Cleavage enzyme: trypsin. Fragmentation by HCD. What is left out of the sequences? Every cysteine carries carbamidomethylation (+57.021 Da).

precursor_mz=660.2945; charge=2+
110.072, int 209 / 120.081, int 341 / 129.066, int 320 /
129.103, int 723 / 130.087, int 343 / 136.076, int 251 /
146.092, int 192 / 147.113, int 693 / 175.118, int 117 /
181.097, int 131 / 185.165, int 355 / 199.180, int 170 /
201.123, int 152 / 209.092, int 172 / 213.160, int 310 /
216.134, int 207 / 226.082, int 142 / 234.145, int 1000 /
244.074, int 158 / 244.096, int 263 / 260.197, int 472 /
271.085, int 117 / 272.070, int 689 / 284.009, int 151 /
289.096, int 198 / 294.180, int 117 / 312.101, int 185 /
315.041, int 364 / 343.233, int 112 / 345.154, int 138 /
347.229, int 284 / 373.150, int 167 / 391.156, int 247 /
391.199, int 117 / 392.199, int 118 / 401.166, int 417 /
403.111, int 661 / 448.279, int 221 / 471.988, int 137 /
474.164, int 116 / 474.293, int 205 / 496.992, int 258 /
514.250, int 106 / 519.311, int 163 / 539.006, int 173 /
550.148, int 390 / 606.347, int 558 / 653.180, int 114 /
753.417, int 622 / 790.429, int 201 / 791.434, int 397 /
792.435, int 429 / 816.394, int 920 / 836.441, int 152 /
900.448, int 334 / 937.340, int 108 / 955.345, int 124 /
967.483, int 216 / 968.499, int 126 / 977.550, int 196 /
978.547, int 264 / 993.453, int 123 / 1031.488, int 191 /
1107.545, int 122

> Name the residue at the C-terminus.
Lysine (K)

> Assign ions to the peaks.
y1 +K (147.113) | y2 +S (234.145) | y3 +L (347.229) | y4 +T (448.279) | y5 +A (519.311) | y6 +S (606.347) | y7 +F (753.417) | y8 +M(+15.99) (900.448) | y9 +M (1031.488) | b2 +QC (289.096) | y1-18 (129.103) | y1-17 (130.087) | y2-18 (216.134) | b2-18 (271.085) | b2-17 (272.070) | b3-17 (403.111) | b4-17 (550.148) | b8-18 (955.345) | int. LS (201.123) | immonium F (120.081)

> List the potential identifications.
- QCMM(+15.99)FSATLSK (prob. 99%)

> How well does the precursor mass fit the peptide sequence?
Calculated m/z: 660.2933; error: +1.9 ppm.

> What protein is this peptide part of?
ATP-dependent RNA helicase DDX39A (DDX39A, O00148), residues 222 to 232.